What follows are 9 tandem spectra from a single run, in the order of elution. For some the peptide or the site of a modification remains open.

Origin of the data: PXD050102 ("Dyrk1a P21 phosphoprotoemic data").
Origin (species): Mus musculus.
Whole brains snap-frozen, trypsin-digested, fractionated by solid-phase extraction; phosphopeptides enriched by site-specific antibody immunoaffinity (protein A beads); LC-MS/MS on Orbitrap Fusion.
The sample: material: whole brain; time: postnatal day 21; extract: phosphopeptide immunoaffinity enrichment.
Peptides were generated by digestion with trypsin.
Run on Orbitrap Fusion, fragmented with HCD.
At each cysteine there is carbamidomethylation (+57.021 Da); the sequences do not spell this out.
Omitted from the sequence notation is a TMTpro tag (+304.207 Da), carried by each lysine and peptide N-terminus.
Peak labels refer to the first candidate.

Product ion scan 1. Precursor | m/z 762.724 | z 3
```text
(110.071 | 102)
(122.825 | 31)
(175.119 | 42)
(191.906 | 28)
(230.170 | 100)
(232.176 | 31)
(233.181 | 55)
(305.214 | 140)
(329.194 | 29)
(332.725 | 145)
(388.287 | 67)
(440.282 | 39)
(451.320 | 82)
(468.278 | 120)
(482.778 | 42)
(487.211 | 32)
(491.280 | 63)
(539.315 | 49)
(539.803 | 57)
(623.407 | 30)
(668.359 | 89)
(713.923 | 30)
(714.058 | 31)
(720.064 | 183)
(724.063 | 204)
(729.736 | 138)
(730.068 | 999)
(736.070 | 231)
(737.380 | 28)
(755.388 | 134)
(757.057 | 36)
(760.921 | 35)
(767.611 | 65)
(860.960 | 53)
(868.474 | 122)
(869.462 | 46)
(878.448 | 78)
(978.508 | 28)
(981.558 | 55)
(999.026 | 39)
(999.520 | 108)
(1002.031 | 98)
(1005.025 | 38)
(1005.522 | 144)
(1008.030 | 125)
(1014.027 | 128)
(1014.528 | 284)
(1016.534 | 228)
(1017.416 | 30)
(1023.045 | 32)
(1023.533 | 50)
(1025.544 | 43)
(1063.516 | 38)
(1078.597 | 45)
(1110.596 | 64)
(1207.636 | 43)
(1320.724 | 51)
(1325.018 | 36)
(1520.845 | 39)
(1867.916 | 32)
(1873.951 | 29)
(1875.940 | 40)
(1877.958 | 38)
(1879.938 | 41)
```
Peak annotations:
y1+ +K 451.32
y3++ +GR 332.73
b1+ +Y 468.28
b2+ +A 539.32
b3+ +E 668.36
b4+ +S 755.39
b5+ +I 868.47
b6+ +L 981.56
b7+ +E 1110.60
y7-H3PO4++ 482.78
y8-H3PO4+ 1078.60
y8-H3PO4++ 539.80
y10-H3PO4+ 1320.72
y12-H3PO4+ 1520.85
y12-H3PO4++ 760.92
y14-H3PO4++ 860.96
b4-H2O+ 737.38
a1+ 440.28
p-H3PO4+++ 730.07
p-NH3+++ 757.06
intact tag 305.21
Potential peptides:
1) YAESILENGS[Phospho]SSGRK - 40%
2) YAESILENGSSS[Phospho]GRK - 30%
3) YAESILENGSS[Phospho]SGRK - 25%
Localization is not certain.

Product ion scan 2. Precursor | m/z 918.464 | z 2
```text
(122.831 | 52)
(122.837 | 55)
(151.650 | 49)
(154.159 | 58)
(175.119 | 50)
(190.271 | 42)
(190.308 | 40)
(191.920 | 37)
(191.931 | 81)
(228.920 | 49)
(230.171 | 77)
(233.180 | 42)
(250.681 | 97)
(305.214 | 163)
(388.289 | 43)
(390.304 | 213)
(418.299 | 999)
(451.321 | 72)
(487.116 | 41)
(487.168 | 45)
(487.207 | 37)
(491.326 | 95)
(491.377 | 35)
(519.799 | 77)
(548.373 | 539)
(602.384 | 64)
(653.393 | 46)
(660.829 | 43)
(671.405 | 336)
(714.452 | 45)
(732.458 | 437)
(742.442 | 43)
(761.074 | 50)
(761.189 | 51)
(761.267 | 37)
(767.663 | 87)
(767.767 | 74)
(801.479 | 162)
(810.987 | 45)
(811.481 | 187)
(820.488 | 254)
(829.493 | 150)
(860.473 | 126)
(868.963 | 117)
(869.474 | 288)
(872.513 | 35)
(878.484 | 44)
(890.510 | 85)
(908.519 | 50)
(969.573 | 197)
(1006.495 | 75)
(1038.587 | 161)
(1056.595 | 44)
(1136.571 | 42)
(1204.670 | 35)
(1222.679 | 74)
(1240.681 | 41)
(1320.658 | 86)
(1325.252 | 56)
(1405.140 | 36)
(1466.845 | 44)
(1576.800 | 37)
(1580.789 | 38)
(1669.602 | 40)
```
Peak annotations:
y1+ +K 451.32
y2+ +P 548.37
y4+ +PS 732.46
b1+ +L 418.30
b3+ +PS 602.38
y4-H2O+ 714.45
y5-H3PO4+ 801.48
y6-H3PO4+ 872.51
y7-H3PO4+ 969.57
y8-H3PO4+ 1136.57
y10-H3PO4+ 1320.66
y10-H3PO4++ 660.83
b4-H3PO4+ 671.41
b7-H3PO4+ 1006.50
a1+ 390.30
p-H3PO4++ 869.47
intact tag 305.21
Potential peptides:
1) LPSS[Phospho]PAS[Phospho]PSPK - 98%
Cleavages seen: 5 of 10

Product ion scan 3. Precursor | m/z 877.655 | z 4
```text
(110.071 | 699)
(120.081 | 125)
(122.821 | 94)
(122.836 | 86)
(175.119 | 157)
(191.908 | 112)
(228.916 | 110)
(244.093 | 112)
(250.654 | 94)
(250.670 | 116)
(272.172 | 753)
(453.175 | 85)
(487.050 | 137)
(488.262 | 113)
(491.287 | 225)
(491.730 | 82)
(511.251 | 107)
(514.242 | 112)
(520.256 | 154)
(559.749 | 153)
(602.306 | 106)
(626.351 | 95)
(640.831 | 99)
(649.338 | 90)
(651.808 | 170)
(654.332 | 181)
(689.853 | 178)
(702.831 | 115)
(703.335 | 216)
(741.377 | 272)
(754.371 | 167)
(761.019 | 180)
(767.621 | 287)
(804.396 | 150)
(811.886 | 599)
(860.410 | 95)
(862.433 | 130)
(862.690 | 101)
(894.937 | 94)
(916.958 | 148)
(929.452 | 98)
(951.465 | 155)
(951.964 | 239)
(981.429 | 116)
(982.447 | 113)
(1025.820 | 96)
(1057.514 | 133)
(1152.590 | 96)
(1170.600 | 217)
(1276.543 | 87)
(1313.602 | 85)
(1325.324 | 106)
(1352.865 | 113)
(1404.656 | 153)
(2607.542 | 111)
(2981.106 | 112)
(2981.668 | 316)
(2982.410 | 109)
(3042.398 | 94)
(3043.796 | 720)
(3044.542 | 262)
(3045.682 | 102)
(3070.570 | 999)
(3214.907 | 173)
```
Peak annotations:
y1+ +R 175.12
y2+ +P 272.17
b3+ +SYA 626.35
b4+ +D 741.38
b7+ +QST 1057.51
b8+ +L 1170.60
b9++ +H 654.33
b10++ +A 689.85
b11++ +E 754.37
b12++ +D 811.89
b13++ +P 860.41
b14++ +L 916.96
b22++ 1404.66
y4-H3PO4+ 488.26
y5-H3PO4+ 602.31
y8-H3PO4+ 982.45
y8-H3PO4++ 491.73
b8-H2O+ 1152.59
b15-H2O++ 951.47
b15-NH3++ 951.96
internal DQ 244.09
internal HAED 453.18
H immonium 110.07
F immonium 120.08
Potential peptides:
1) SYADQSTLHAEDPLSLTFM[Oxidation]DQHNFS[Phospho]PR - 99%
Cleavages seen: 13 of 26

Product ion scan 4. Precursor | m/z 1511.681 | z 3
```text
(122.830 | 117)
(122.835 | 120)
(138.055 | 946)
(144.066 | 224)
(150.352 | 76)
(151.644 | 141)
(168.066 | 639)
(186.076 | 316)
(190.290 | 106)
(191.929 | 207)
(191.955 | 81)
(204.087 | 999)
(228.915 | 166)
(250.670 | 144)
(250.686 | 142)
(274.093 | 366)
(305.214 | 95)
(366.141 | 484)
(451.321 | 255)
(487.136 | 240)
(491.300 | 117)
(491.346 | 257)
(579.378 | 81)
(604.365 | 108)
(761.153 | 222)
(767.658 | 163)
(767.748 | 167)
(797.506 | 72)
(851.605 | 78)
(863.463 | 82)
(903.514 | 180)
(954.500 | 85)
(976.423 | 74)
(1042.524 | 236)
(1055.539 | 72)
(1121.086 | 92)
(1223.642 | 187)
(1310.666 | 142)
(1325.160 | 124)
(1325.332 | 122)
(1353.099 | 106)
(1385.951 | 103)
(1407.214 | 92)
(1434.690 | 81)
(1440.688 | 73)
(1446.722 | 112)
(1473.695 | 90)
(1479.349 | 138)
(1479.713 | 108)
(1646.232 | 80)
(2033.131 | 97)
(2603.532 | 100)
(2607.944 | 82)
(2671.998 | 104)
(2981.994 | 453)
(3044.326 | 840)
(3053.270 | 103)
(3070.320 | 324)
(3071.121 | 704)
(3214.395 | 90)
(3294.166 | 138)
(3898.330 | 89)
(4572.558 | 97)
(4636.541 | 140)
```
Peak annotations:
y1+ +K 451.32
y3+ +GA 579.38
y6+ +NTC 954.50
y7+ +T 1055.54
y9+ +PA 1223.64
y10+ +S 1310.67
b3+ +EGI 604.37
b6+ +LAD 903.51
b13-H3PO4++ 1042.52
b21-H3PO4++ 1479.71
intact tag 305.21
Potential peptides:
1) EGILADCEKETCS[Phospho]PVSEGEEFS[Phospho]SPATNTCGAK - 50%
2) EGILADCEKETCS[Phospho]PVS[Phospho]EGEEFSSPATNTCGAK - 15%
3) EGILADCEKETCS[Phospho]PVSEGEEFSS[Phospho]PATNTCGAK - 10%
4) EGILADCEKET[Phospho]CSPVSEGEEFS[Phospho]SPATNTCGAK - 5%
5) anything else - 20%
Localization is not certain.

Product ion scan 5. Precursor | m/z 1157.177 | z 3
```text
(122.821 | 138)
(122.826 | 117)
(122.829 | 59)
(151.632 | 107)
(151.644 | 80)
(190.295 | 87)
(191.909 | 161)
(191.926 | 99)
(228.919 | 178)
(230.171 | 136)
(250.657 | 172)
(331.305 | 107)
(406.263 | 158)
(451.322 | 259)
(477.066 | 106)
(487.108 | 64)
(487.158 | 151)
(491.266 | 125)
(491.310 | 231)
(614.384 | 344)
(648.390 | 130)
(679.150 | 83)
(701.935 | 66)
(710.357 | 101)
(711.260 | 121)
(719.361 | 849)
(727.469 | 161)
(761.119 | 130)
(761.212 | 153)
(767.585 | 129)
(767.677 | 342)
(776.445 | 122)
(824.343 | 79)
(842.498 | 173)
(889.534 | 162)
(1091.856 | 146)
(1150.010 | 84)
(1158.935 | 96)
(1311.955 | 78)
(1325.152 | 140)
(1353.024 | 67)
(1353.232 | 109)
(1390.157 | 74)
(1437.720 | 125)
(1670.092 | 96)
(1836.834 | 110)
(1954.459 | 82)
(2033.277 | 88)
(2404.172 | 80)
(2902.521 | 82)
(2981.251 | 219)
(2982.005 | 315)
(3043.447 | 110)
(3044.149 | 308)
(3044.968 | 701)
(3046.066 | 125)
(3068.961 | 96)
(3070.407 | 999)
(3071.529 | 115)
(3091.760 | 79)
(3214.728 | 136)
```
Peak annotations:
y1+ +K 451.32
y2+ +Y 614.38
y3+ +I 727.47
y4+ +D 842.50
y10+ 1437.72
y10++ 719.36
b1+ +T 406.26
b3+ +LE 648.39
b4+ +Q 776.45
b5+ +L 889.53
y10-H2O++ 710.36
Potential peptides:
1) TLEQLS[Phospho]S[Phospho]FSSDEEDPGSCGHDIYK - 20%
2) TLEQLS[Phospho]SFS[Phospho]SDEEDPGSCGHDIYK - 15%
3) TLEQLS[Phospho]SFSS[Phospho]DEEDPGSCGHDIYK - 15%
4) TLEQLSS[Phospho]FS[Phospho]SDEEDPGSCGHDIYK - 15%
5) anything else - 35%
Localization is not certain.

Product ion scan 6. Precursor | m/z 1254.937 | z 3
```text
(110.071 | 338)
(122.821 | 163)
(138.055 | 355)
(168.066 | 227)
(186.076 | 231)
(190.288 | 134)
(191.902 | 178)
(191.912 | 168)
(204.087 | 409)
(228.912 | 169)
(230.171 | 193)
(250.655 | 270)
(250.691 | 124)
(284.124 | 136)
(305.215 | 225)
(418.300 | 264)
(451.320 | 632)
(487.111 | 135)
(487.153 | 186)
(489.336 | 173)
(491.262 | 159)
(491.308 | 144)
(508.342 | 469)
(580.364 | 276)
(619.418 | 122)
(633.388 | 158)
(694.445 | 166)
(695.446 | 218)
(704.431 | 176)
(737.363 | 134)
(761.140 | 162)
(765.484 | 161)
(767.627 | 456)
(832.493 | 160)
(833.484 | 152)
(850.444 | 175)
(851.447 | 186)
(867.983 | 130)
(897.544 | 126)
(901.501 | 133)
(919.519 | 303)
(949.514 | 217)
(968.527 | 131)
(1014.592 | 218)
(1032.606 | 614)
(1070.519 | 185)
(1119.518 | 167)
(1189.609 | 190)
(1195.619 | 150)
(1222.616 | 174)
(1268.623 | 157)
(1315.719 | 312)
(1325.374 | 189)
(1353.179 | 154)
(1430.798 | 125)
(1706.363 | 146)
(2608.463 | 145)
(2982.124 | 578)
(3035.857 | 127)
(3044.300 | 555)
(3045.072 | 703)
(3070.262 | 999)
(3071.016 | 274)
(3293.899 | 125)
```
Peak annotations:
y1+ +K 451.32
y2+ +E 580.36
y5+ +FAV 897.54
b1+ +L 418.30
b2+ +A 489.34
b4+ +SG 633.39
b5+ +A 704.43
b6+ +Q 832.49
b7+ +S 919.52
b8+ +I 1032.61
b11+ +PAD 1315.72
y8-NH3+ 1195.62
b7-H2O+ 901.50
b8-H2O+ 1014.59
internal PAD 284.12
H immonium 110.07
intact tag 305.22
Potential peptides:
1) LASGAQSIPADIPAHAEGPS[Phospho]S[Phospho]EEEGFAVEK - 90%
Cleavages seen: 11 of 29

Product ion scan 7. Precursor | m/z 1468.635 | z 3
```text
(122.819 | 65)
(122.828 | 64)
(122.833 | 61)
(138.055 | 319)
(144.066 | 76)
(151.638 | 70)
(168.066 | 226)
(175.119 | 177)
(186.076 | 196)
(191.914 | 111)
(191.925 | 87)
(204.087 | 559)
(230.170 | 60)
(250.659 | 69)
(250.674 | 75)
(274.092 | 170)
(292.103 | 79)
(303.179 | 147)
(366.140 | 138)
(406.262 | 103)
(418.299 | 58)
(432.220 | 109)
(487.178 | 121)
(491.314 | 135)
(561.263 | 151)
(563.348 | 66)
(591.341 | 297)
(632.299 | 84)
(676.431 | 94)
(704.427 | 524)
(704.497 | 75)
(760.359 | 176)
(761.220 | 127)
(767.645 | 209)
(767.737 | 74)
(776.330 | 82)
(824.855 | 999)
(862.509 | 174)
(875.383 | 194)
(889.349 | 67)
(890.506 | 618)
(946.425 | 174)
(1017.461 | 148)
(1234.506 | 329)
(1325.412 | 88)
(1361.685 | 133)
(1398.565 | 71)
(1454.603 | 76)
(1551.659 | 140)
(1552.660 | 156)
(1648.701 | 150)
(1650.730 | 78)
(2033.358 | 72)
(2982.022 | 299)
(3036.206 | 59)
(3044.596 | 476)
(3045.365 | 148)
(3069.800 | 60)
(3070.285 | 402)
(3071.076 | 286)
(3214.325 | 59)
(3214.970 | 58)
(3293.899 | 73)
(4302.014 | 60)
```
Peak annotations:
y1+ +R 175.12
y2+ +Q 303.18
y3+ +E 432.22
y4+ +E 561.26
y5+ +A 632.30
y6+ +Q 760.36
y7+ +D 875.38
y8+ +A 946.43
y9+ +A 1017.46
y11+ +GC 1234.51
y13+ +GY 1454.60
y14+ +P 1551.66
y14++ 776.33
y15+ +P 1648.70
y15++ 824.86
b1+ +T 406.26
b3+ +GQ 591.34
b4+ +I 704.43
b5+ +W 890.51
a3+ 563.35
a4+ 676.43
a5+ 862.51
y14+ 13C 1552.66
Potential peptides:
1) TGQIWPSDGDSTFQGEADSSFGT[Phospho]PPGYGCAADQAEEQR - 20%
2) TGQIWPSDGDS[Phospho]TFQGEADSSFGTPPGYGCAADQAEEQR - 20%
3) TGQIWPSDGDSTFQGEADS[Phospho]SFGTPPGYGCAADQAEEQR - 15%
4) TGQIWPSDGDSTFQGEADSS[Phospho]FGTPPGYGCAADQAEEQR - 15%
5) anything else - 30%
Localization is not certain.

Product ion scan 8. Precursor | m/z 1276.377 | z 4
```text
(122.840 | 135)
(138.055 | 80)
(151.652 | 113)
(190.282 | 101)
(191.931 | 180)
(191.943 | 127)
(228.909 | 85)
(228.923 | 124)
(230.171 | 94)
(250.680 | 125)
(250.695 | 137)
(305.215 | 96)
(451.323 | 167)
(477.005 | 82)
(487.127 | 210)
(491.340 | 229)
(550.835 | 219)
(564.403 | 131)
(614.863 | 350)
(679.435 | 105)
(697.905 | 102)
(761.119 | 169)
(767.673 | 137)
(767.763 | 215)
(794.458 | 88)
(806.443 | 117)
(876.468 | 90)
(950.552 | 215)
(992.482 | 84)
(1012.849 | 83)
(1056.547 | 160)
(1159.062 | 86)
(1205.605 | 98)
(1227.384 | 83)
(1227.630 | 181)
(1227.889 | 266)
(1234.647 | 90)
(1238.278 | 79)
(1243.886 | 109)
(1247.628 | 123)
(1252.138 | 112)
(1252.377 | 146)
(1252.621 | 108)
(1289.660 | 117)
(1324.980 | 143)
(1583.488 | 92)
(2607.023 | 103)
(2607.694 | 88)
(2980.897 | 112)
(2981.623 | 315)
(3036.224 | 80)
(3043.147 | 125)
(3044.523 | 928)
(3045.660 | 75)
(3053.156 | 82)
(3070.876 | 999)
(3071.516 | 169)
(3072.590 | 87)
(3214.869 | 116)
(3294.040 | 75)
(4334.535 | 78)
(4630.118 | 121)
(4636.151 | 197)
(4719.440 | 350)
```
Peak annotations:
y1+ +K 451.32
y2+ +L 564.40
y3+ +D 679.44
y4+ +D 794.46
y6+ +GV 950.55
y16++ 1247.63
b4++ 550.84
b5++ +Q 614.86
b16++ 1205.61
b7-H3PO4++ 697.91
b14-H3PO4++ 1056.55
intact tag 305.22
Potential peptides:
1) KSFEQPS[Phospho]SEASVEDSIQADLKS[Phospho]DEELDDGVDDLK - 60%
2) KSFEQPS[Phospho]SEASVEDS[Phospho]IQADLKSDEELDDGVDDLK - 10%
3) KSFEQPSS[Phospho]EASVEDSIQADLKS[Phospho]DEELDDGVDDLK - 5%
4) anything else - 25%
Localization is not certain.

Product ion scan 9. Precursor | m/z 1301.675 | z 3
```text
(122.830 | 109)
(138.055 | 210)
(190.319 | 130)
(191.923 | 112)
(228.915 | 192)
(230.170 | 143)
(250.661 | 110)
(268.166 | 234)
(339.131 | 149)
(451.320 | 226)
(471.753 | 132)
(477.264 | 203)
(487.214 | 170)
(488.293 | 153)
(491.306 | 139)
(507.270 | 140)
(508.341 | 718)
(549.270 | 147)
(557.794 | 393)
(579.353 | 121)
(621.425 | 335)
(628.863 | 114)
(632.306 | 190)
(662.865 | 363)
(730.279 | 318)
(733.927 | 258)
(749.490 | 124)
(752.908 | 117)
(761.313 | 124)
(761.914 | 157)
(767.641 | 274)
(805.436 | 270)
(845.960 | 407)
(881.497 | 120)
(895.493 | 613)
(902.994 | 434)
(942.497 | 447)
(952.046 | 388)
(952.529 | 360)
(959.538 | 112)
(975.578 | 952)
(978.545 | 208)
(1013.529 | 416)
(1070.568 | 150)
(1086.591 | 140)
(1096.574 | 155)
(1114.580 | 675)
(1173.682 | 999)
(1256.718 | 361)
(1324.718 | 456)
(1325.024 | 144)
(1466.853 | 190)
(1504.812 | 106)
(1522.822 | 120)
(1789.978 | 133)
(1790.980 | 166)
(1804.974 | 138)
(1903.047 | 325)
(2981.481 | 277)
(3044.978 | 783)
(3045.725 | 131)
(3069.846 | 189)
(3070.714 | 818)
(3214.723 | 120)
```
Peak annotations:
y1+ +K 451.32
y2+ +G 508.34
y3+ +I 621.43
y4+ +Q 749.49
y6+ +PE 975.58
y6++ 488.29
y8+ +PT 1173.68
b2+ +GD 477.26
b5+ +LSQ 805.44
b6+ +H 942.50
b6++ 471.75
b7+ +A 1013.53
b7++ 507.27
b8+ +T 1114.58
b8++ 557.79
b10+ +PL 1324.72
b10++ 662.87
b12+ +PT 1522.82
b12++ 761.91
b14++ +PA 845.96
b15+ +V 1789.98
b15++ 895.49
b16+ +L 1903.05
b19++ +PGD 1086.59
y9-H3PO4+ 1256.72
y9-H3PO4++ 628.86
y11-H3PO4+ 1466.85
y11-H3PO4++ 733.93
b8-H2O+ 1096.57
b12-H2O+ 1504.81
b12-H2O++ 752.91
internal PAV 268.17
internal PTPAVL 579.35
b15+ 13C 1790.98
Potential peptides:
1) GDLSQHATPLPTPAVLPGDS[Phospho]PIT[Phospho]PTPEQIGK - 98%
Cleavages seen: 17 of 30